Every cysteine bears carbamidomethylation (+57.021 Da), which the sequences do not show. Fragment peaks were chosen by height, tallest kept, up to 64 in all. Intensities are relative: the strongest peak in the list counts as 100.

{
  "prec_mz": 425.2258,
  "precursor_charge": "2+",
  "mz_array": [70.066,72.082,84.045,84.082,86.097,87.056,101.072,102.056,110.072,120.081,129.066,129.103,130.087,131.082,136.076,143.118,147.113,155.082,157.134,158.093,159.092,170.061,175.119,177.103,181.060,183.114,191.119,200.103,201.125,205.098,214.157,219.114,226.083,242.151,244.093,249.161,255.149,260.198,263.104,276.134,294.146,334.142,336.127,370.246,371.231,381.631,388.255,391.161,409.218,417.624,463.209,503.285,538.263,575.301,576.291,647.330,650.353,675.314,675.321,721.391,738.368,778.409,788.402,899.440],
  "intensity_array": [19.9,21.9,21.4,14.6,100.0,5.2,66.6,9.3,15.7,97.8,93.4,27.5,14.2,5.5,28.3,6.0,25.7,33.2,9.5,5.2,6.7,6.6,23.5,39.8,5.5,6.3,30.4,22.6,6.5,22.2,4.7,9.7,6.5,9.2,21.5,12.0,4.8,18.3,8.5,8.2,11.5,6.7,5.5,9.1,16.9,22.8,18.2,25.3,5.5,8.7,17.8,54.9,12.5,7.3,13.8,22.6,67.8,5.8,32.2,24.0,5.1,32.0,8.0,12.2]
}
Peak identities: 84.045 -> imm(Q-17), 84.082 -> imm(K-17), 86.097 -> imm(L/I), 101.072 -> a2, 120.081 -> imm(F), 129.066 -> b2, 129.103 -> y1-18, 130.087 -> y1-17, 147.113 -> y1, 191.119 -> internal AF-28, 200.103 -> b3, 214.157 -> internal QL-28, 219.114 -> internal AF, 242.151 -> internal QL, 244.093 -> internal DQ, 260.198 -> y2, 263.104 -> internal FD, 276.134 -> internal GAF, 334.142 -> internal AFD, 370.246 -> y3-18, 371.231 -> y3-17, 388.255 -> y3, 391.161 -> internal FDQ, 503.285 -> y4, 650.353 -> y5, 721.391 -> y6, 778.409 -> y7
Proposed sequence: AGAFDQLK, probability 0.99
Theoretical neutral mass: 848.4392 Da | Share of listed intensity explained: 63% | Protein: Signal recognition particle 54 kDa protein (SMACR_05070, A0A8S8ZRL2) | Protein positions: 142-149 | Order not fixed by the main ion series: none

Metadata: Sampled organism(s): Sordaria macrospora. Sample conditions: material: mycelium; medium: Sordaria Westergaard's medium with 50 nM biotin and 40 mg/L arginine; time: 4 days growth; treatment: biotin boost 10 µM, 30 min; extract: biotin affinity purification (Strep-Tactin). Digestion: trypsin. Run on Q Exactive HF. Peaks come from MaxQuant's processed lists, in which most multiply charged fragments are given as 1+.